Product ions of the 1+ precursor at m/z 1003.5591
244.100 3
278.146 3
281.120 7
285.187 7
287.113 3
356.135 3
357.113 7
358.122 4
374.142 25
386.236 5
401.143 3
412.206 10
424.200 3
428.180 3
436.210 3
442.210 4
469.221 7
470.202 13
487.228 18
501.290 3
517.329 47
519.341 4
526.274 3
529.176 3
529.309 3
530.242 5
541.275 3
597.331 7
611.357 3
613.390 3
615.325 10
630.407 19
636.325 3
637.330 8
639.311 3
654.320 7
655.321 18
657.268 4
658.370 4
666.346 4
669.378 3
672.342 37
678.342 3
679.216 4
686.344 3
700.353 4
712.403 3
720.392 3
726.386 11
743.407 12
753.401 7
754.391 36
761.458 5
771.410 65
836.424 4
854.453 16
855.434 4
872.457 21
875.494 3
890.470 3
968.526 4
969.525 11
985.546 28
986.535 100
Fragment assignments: {"internal KGV": 285.187, "b3": 374.142, "internal KGVT": 386.236, "b4-H2O": 469.221, "b4-NH3": 470.202, "b4": 487.228, "y5": 517.329, "y6-NH3": 613.390, "b5": 615.325, "y6": 630.407, "b6-NH3": 655.321, "b6": 672.342, "a7": 743.407, "b7-H2O": 753.401, "b7-NH3": 754.391, "y7": 761.458, "b7": 771.410, "b8-H2O": 854.453, "b8-NH3": 855.434, "b8": 872.457, "y8": 875.494, "parent-H2O": 985.546}
First choice: QNMIKGVTL [secure]
PTMs: none
Molecular formula: C43H78N12O13S
Calculated monoisotopic mass: 1002.5532 Da
Intensity explained: 60%
Bond coverage: 8 of 8
Protein's organism: Homo sapiens
Measured neutral mass: 1002.552 Da

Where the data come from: Sample origin: Homo sapiens. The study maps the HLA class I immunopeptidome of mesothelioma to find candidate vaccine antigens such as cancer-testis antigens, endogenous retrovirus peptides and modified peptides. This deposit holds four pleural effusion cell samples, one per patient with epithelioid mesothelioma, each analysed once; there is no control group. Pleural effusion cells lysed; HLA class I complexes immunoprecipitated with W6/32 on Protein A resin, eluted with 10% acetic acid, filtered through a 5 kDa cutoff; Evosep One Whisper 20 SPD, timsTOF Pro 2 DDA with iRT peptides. Sample conditions: material: pleural effusion cells; clinical group: epithelioid malignant pleural mesothelioma; extract: HLA class I peptides (W6/32 immunoprecipitation). Digestion protocol: none (no protease). MS instrument: Bruker Daltonics timsTOF series.